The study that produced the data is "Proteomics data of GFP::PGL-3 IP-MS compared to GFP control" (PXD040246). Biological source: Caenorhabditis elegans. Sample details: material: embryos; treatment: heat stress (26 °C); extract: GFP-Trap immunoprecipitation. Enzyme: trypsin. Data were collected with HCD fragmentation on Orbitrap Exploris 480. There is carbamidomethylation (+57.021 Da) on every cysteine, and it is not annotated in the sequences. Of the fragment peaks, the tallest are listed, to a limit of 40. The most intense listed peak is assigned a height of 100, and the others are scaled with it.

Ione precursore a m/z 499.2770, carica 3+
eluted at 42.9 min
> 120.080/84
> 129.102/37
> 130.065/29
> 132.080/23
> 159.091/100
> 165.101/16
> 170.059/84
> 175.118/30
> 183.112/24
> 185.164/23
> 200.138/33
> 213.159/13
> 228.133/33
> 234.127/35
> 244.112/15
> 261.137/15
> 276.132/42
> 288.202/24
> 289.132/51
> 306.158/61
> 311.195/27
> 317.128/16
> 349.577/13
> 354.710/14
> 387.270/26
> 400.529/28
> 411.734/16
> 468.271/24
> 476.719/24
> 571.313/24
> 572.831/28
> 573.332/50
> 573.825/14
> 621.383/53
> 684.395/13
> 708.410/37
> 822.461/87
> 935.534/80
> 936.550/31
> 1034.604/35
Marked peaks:
175.118  y1 +R
288.202  y2 +I
387.270  y3 +V
621.383  y5 +PH
311.195  y5^2
708.410  y6 +S
354.710  y6^2
822.461  y7 +N
411.734  y7^2
935.534  y8 +I
468.271  y8^2
1034.604  y9 +V
572.831  y10-H2O^2
573.332  y10-NH3^2
306.158  a2
185.164  int VI-CO
200.138  int QV-CO
213.159  int VI
228.133  int QV
276.132  int FQ
120.080  F immonium
159.091  W immonium
Putative peptide: WFQVINSPHVIR (very high, 99%)
Mass error: -0.3 ppm
Matched intensity: 65%
Cleavages seen: 8 of 11
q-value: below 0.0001
Organism: Caenorhabditis elegans
Neutral mass: 1494.809 Da
Order not fixed by the main ion series: W1-Q3, P8-H9